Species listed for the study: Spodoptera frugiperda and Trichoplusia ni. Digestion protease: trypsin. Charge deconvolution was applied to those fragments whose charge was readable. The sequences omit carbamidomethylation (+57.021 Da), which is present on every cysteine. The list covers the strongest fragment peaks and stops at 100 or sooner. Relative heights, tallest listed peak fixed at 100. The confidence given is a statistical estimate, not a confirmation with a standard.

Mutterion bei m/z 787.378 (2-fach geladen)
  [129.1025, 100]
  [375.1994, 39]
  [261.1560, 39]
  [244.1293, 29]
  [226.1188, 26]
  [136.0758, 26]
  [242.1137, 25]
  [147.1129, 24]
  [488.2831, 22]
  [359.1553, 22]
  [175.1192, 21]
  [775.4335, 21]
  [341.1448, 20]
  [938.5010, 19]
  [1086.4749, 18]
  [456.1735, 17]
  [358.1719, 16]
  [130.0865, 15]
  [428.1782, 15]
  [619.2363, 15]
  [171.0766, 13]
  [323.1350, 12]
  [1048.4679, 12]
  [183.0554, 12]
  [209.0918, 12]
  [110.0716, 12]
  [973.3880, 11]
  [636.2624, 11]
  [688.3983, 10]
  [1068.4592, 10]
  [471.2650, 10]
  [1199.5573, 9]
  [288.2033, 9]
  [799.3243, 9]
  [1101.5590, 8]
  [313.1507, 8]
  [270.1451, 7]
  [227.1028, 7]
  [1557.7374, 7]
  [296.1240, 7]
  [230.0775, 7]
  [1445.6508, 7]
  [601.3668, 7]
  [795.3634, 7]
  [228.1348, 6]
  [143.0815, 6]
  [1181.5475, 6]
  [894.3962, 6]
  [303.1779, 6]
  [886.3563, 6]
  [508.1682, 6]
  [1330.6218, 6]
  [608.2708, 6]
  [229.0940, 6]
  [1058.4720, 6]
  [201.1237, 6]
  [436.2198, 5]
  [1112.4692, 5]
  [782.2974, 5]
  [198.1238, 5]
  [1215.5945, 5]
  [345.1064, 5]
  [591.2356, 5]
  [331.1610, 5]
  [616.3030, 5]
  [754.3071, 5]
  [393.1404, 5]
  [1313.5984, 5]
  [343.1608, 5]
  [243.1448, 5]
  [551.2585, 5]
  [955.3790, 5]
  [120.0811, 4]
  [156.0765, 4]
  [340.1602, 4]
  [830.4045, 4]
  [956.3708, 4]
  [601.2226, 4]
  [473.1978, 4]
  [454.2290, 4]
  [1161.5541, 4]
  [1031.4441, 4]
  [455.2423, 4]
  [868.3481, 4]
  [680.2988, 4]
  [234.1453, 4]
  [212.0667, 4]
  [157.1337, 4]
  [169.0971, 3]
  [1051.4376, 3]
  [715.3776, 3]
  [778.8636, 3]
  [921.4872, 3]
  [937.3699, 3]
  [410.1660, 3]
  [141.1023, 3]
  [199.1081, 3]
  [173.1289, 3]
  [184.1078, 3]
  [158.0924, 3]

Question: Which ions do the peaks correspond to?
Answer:
| m/z | ion |
|---|---|
| 147.1129 | y1 |
| 261.1560 | y2 |
| 375.1994 | y3 |
| 488.2831 | y4 |
| 601.3668 | y5 |
| 688.3983 | y6 |
| 775.4335 | y7 |
| 938.5010 | y8 |
| 1101.5590 | y9 |
| 1215.5945 | y10 |
| 1330.6218 | y11 |
| 1445.6508 | y12 |
| 244.1293 | b2 |
| 359.1553 | b3 |
| 473.1978 | b4 |
| 636.2624 | b5 |
| 799.3243 | b6 |
| 886.3563 | b7 |
| 973.3880 | b8 |
| 1086.4749 | b9 |
| 1199.5573 | b10 |
| 1313.5984 | b11 |
| 129.1025 | y1-H2O |
| 130.0865 | y1-NH3 |
| 243.1448 | y2-H2O |
| 358.1719 | y3-NH3 |
| 226.1188 | b2-H2O |
| 227.1028 | b2-NH3 |
| 341.1448 | b3-H2O |
| 456.1735 | b4-NH3 |
| 619.2363 | b5-NH3 |
| 782.2974 | b6-NH3 |
| 868.3481 | b7-H2O |
| 955.3790 | b8-H2O |
| 956.3708 | b8-NH3 |
| 1068.4592 | b9-H2O |
| 1181.5475 | b10-H2O |
| 331.1610 | a3 |
| 608.2708 | a5 |
| 1058.4720 | a9 |
| 778.8636 | precursor-NH3²⁺ |
| 173.1289 | int(SL-CO) |
| 201.1237 | int(SL) |
| 228.1348 | int(LN) |
| 229.0940 | int(NN) |
| 230.0775 | int(DN) |
| 345.1064 | int(DDN) |
| 393.1404 | int(DNY) |
| 508.1682 | int(DDNY) |
| 136.0758 | imm(Y) |

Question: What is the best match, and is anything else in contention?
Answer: KDDNYYSSLLNNK, high, 99%

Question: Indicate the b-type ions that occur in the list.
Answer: b2, b3, b4, b5, b6, b7, b8, b9, b10 and b11.

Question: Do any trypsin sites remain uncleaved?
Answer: 1: after K1.

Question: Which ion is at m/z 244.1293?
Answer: Peak at m/z 244.1293, assigned b2: the first 2 residues (KD), charge 1+.